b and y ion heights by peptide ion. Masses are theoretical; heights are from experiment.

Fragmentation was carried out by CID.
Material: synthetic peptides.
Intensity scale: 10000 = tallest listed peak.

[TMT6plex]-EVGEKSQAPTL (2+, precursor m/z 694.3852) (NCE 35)
[233.150]=500 = y2 / [330.202]=4299 = y3 / [359.213]=500 = b1 / [386.724]=200 = b5 2+ / [401.239]=1100 = y4 / [437.237]=100 = y8 2+ / [458.281]=1100 = b2 / [494.269]=200 = b7 2+
[515.303]=900 = b3 / [529.298]=1100 = y5 / [578.314]=1100 = b9 2+ / [616.330]=1500 = y6 / [628.838]=3899 = b10 2+ / [644.345]=2700 = b4 / [744.425]=400 = y7 / [772.440]=1500 = b5
[859.472]=500 = b6 / [873.468]=1200 = y8 / [930.489]=400 = y9 / [987.531]=2200 = b7 / [1029.557]=300 = y10 / [1058.568]=10000 = b8

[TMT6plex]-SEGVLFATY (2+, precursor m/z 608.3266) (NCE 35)
[182.081]=870 = y1 / [283.129]=4782 = y2 / [354.166]=2609 = y3 / [501.234]=2609 = y4 / [503.266]=870 = b3 / [602.335]=870 = b4 / [614.318]=870 = y5 / [715.419]=4782 = b5
[862.487]=6523 = b6 / [933.524]=10000 = b7 / [1034.572]=1740 = b8

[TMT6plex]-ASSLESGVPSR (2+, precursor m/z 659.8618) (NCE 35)
[262.151]=100 = y2 / [301.207]=1600 = b1 / [359.204]=2200 = y3 / [388.239]=800 = b2 / [422.730]=400 = y8 2+ / [458.272]=400 = y4 / [475.271]=1300 = b3 / [515.294]=900 = y5
[588.355]=1700 = b4 / [602.326]=9600 = y6 / [717.398]=7598 = b5 / [731.368]=1500 = y7 / [804.430]=1000 = b6 / [844.452]=1300 = y8 / [861.452]=5000 = b7 / [931.484]=1899 = y9
[960.520]=10000 = b8 / [1018.516]=4600 = y10 / [1057.573]=100 = b9 / [1144.605]=1300 = b10

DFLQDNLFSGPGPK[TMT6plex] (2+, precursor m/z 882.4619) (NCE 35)
[263.103]=100 = b2 / [376.276]=1801 = y1 / [459.766]=100 = y7 2+ / [473.328]=2700 = y2 / [504.245]=400 = b4 / [530.350]=600 = y3 / [573.329]=200 = y9 2+ / [619.272]=700 = b5
[627.403]=8501 = y4 / [630.843]=200 = y10 2+ / [684.424]=8101 = y5 / [733.315]=1000 = b6 / [751.414]=1899 = y12 2+ / [771.456]=10000 = y6 / [824.948]=500 = y13 2+ / [846.399]=3201 = b7
[918.525]=6201 = y7 / [993.468]=2600 = b8 / [1031.609]=1700 = y8 / [1080.500]=2100 = b9 / [1137.521]=1700 = b10 / [1145.652]=1500 = y9 / [1234.574]=100 = b11 / [1260.679]=1400 = y10
[1291.595]=800 = b12 / [1388.648]=700 = b13

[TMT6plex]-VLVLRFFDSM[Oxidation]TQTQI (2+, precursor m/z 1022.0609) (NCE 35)
[329.239]=555 = b1 / [442.323]=1111 = b2 / [541.391]=1111 = b3 / [590.314]=555 = y5 / [610.374]=2778 = b8 2+ / [654.475]=555 = b4 / [695.327]=2222 = y11 2+ / [727.407]=1111 = b10 2+
[737.350]=1111 = y6 / [777.931]=555 = b11 2+ / [801.403]=1111 = y13 2+ / [810.576]=3333 = b5 / [824.382]=1111 = y7 / [841.961]=1666 = b12 2+ / [892.484]=4443 = b13 2+ / [956.514]=10000 = b14 2+
[957.645]=3889 = b6 / [1104.713]=2778 = b7 / [1219.740]=8887 = b8 / [1233.546]=555 = y10 / [1389.647]=1111 = y11 / [1453.807]=1111 = b10 / [1502.731]=555 = y12 / [1682.914]=555 = b12
[1714.883]=555 = y14 / [1783.961]=555 = b13

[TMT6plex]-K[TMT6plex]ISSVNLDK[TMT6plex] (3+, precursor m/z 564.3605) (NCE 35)
[188.642]=122 = y1 2+ / [294.218]=1219 = b1 2+ / [350.760]=854 = b2 2+ / [359.718]=244 = y4 2+ / [376.276]=6831 = y1 / [394.276]=1342 = b3 2+ / [437.792]=4023 = b4 2+ / [487.326]=4756 = b5 2+
[491.303]=3293 = y2 / [544.347]=7803 = b6 2+ / [552.827]=1708 = y8 2+ / [587.428]=975 = b1 / [600.889]=1951 = b7 2+ / [604.387]=2073 = y3 / [658.403]=10000 = b8 2+ / [700.512]=610 = b2
[718.430]=2561 = y4 / [787.544]=122 = b3 / [817.498]=732 = y5 / [874.576]=244 = b4 / [904.530]=488 = y6 / [973.645]=732 = b5 / [991.562]=610 = y7 / [1087.688]=122 = b6
[1104.646]=244 = y8 / [1315.799]=122 = b8

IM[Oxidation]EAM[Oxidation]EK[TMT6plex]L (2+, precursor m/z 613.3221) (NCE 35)
[261.127]=1300 = b2 / [390.169]=1200 = b3 / [461.206]=1400 = b4 / [483.262]=900 = y6 2+ / [489.360]=2400 = y2 / [547.775]=10000 = b7 2+ / [556.780]=3201 = y7 2+ / [618.402]=1000 = y3
[737.284]=700 = b6 / [765.438]=2900 = y4 / [836.475]=2400 = y5 / [965.518]=5498 = y6

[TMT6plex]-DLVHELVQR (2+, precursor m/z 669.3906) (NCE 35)
[303.178]=700 = y2 / [345.197]=6802 = b1 / [347.708]=1400 = b4 2+ / [391.219]=300 = y6 2+ / [402.246]=1000 = y3 / [412.229]=6602 = b5 2+ / [458.281]=5801 = b2 / [468.771]=6499 = b6 2+
[497.296]=600 = y8 2+ / [515.330]=10000 = y4 / [518.305]=3101 = b7 2+ / [557.350]=9302 = b3 / [582.335]=3999 = b8 2+ / [644.373]=2800 = y5 / [694.409]=3799 = b4 / [781.432]=9600 = y6
[823.451]=8101 = b5 / [880.500]=4800 = y7 / [936.535]=3000 = b6 / [993.584]=6299 = y8 / [1035.604]=3301 = b7 / [1163.662]=3501 = b8

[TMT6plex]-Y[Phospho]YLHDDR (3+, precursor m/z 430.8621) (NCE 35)
[175.119]=2800 = y1 / [271.620]=3000 = y4 2+ / [290.146]=2400 = y2 / [328.162]=200 = y5 2+ / [405.173]=5000 = y3 / [409.693]=3000 = y6 2+ / [443.707]=1200 = b4 2+ / [473.200]=500 = b1
[501.220]=3799 = b5 2+ / [542.232]=1801 = y4 / [558.734]=10000 = b6 2+ / [636.263]=1899 = b2 / [655.316]=200 = y5 / [749.347]=3301 = b3

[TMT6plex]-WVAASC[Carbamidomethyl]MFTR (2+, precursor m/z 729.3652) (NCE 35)
[276.167]=200 = y2 / [416.250]=6699 = b1 / [423.235]=300 = y3 / [515.318]=5400 = b2 / [554.276]=500 = y4 / [586.355]=3301 = b3 / [657.392]=2700 = b4 / [714.306]=1600 = y5
[744.424]=1000 = b5 / [801.338]=2500 = y6 / [872.375]=3999 = y7 / [904.455]=2300 = b6 / [943.412]=9600 = y8 / [1035.495]=2400 = b7 / [1042.481]=10000 = y9 / [1182.564]=1400 = b8
[1283.611]=1400 = b9

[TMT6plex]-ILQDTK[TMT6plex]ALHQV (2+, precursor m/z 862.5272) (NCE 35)
[343.254]=1300 = b1 / [383.204]=900 = y3 / [456.338]=1000 = b2 / [496.288]=200 = y4 / [513.319]=100 = y7 2+ / [567.325]=600 = y5 / [579.368]=1000 = b6 2+ / [584.397]=800 = b3
[614.887]=2200 = b7 2+ / [671.429]=3401 = b8 2+ / [691.404]=400 = y10 2+ / [699.424]=6299 = b4 / [739.958]=10000 = b9 2+ / [800.472]=700 = b5 / [803.988]=5898 = b10 2+ / [924.583]=500 = y6
[1025.630]=4500 = y7 / [1140.657]=900 = y8 / [1157.729]=1100 = b6 / [1228.767]=1400 = b7 / [1268.716]=600 = y9 / [1341.851]=2300 = b8 / [1381.800]=1400 = y10 / [1478.910]=200 = b9

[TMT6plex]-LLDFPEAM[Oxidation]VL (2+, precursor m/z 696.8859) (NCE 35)
[231.170]=1429 = y2 / [378.206]=953 = y3 / [449.243]=476 = y4 / [456.338]=953 = b2 / [571.365]=1906 = b3 / [675.338]=7622 = y6 / [718.434]=9523 = b4 / [822.407]=1906 = y7
[937.434]=476 = y8 / [944.529]=2858 = b6 / [1015.566]=3811 = b7 / [1050.518]=953 = y9 / [1162.602]=10000 = b8

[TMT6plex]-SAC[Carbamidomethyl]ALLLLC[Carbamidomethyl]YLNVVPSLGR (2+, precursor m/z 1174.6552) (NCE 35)
[345.224]=200 = y3 / [388.239]=600 = b2 / [432.257]=200 = y4 / [477.790]=300 = y9 2+ / [529.309]=9399 = y5 / [548.270]=1700 = b3 / [619.307]=4199 = b4 / [628.378]=3899 = y6
[639.337]=200 = y11 2+ / [727.446]=1200 = y7 / [732.391]=6802 = b5 / [841.489]=3501 = y8 / [845.475]=9502 = b6 / [865.505]=200 = y15 2+ / [901.024]=400 = y16 2+ / [954.573]=2300 = y9
[958.559]=10000 = b7 / [981.039]=200 = y17 2+ / [1016.558]=1899 = y18 2+ / [1071.643]=6699 = b8 / [1117.636]=3799 = y10 / [1231.674]=2300 = b9 / [1277.667]=9302 = y11 / [1390.751]=9199 = y12
[1394.737]=1600 = b10 / [1503.835]=8101 = y13 / [1507.821]=2700 = b11 / [1616.919]=4399 = y14 / [1621.864]=1899 = b12 / [1720.933]=5098 = b13 / [1730.003]=1600 = y15 / [1801.040]=1300 = y16
[1820.001]=6602 = b14 / [1961.071]=800 = y17

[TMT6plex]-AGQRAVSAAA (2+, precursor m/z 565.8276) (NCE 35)
[301.207]=800 = b1 / [319.161]=200 = y4 / [357.216]=900 = b5 2+ / [358.229]=300 = b2 / [387.217]=100 = y8 2+ / [406.751]=1300 = b6 2+ / [415.728]=400 = y9 2+ / [418.230]=400 = y5
[450.267]=2700 = b7 2+ / [485.785]=6602 = b8 2+ / [486.287]=3601 = b3 / [489.267]=500 = y6 / [521.304]=10000 = b9 2+ / [642.388]=600 = b4 / [645.368]=800 = y7 / [713.426]=200 = b5
[773.426]=400 = y8 / [812.494]=700 = b6 / [830.448]=1801 = y9 / [899.526]=400 = b7 / [970.563]=400 = b8